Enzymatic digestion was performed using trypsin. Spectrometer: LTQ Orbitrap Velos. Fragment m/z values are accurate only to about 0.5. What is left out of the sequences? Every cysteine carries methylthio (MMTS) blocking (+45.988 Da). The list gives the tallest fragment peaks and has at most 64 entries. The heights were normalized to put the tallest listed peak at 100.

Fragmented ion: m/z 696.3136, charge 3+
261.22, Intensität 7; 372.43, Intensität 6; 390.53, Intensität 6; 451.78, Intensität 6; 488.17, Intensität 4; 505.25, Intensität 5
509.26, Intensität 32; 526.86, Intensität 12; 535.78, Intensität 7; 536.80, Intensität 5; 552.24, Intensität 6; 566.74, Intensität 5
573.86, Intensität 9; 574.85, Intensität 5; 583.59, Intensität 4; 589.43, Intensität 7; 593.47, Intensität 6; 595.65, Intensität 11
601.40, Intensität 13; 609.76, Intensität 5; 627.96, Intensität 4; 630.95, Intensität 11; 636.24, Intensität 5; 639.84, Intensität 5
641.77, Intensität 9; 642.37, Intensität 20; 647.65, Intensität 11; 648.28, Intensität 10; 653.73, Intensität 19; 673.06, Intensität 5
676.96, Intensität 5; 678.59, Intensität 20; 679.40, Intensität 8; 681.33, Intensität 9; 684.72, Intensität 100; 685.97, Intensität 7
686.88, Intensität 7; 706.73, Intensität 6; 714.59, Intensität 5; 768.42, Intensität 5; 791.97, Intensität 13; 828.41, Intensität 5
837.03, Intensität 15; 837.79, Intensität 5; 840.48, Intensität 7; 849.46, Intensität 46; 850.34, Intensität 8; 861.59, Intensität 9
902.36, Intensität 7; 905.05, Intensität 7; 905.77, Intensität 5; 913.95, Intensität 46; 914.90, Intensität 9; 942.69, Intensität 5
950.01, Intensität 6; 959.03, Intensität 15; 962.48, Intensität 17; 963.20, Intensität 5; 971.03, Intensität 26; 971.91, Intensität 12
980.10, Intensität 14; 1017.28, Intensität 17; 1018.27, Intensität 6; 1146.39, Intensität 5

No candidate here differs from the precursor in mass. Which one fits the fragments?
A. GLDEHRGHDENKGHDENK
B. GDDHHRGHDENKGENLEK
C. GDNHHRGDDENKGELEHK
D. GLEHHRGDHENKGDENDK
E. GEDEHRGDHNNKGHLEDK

Answer: A
Totals of matched b and y ions: 21 for A, 3 for B, 6 for C, 11 for D and 7 for E.

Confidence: secure, 99%
Peak labels:
ion	m/z
y2	261.22
b8^2+	451.78
y4-NH3	488.17
y4	505.25
b9^2+	509.26
y9-H2O^2+	526.86
y9^2+	535.78
b5	552.24
b10^2+	573.86
y10^2+	593.47
y15^3+	601.40
b11^2+	630.95
y5	642.37
b17^3+	647.65
y6-H2O or y12-H2O^2+	681.33
y13^2+	768.42
b14^2+	791.97
y14^2+	837.03
b15^2+	849.46
b8	902.36
b16^2+	913.95
y16^2+	959.03
b17^2+	971.03
b9	1017.28
b9 iso1	1018.27
b10	1146.39